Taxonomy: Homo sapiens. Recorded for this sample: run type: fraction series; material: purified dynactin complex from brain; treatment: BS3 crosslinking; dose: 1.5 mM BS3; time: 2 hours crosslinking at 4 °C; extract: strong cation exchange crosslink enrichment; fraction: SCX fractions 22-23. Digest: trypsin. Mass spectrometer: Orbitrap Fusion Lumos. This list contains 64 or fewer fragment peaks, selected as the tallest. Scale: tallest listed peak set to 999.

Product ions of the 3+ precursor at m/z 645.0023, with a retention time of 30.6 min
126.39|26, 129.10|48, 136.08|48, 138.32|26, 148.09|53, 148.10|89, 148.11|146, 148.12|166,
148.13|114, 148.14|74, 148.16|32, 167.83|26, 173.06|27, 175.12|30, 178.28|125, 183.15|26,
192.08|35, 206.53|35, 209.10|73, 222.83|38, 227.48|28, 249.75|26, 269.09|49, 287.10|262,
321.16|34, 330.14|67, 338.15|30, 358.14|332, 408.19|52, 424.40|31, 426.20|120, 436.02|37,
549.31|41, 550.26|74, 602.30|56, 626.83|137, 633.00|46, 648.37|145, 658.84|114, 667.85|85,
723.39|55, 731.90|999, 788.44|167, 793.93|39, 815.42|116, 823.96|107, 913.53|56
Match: DGNAIPLSHDHKPYQLK
How sure: high
Modified residues: none
Chemical formula: C86H133N25O26
Calculated mass: 1931.9854 Da
Precursor mass error: -0.1 ppm
Bonds covered: 7 of 16
Protein's organism: Homo sapiens
Peak annotations:
129.10 → y1-H2O
136.08 → Y immonium
173.06 → b2
269.09 → b3-H2O
287.10 → b3
330.14 → a4
358.14 → b4
550.26 → b6-H2O
626.83 → y10++
648.37 → y5
723.39 → y12-NH3++
731.90 → y12++
788.44 → y13++
823.96 → y14++
913.53 → y7